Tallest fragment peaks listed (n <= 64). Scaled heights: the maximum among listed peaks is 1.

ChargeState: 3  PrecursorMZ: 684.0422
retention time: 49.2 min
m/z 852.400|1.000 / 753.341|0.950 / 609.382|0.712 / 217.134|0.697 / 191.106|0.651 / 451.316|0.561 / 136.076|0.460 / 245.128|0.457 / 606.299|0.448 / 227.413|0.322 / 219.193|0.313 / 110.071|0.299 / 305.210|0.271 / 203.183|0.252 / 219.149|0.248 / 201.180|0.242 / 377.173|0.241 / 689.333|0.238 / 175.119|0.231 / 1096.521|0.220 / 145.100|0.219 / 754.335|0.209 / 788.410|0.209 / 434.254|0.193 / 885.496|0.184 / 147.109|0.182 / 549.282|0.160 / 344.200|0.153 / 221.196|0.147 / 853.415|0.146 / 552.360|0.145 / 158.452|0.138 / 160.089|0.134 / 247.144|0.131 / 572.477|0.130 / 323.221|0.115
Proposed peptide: [iTRAQ8plex]-EDGM[Oxidation]VPFVFVGTK[iTRAQ8plex]
Confidence: almost certain
Modified residues: an iTRAQ 8-plex tag on the N-terminus, oxidation on M4 and an iTRAQ 8-plex tag on K13
Precursor mass error: -0.9 ppm
Share of listed intensity explained: 43%
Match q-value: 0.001
Taxon: Capra hircus
Neutral mass: 2049.105 Da
Order not shown by the fragments: P6-F7, V8-V10
Assignments: 305.210 intact tag | 434.254 b1 | 451.316 y1 | 549.282 b2 | 552.360 y2 | 606.299 b3 | 609.382 y3 | 689.333 b4-CH4SO | 753.341 b4 | 852.400 b5 | 1096.521 b7

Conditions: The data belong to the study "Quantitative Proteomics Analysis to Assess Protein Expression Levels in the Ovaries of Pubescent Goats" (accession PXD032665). The biological source of the sample is Capra hircus. Experimental condition: strain: Anhui white goat; material: ovary; itraq mix: prepubertal and pubertal ovaries. The proteins were cleaved with trypsin. Instrument of acquisition: Q Exactive HF.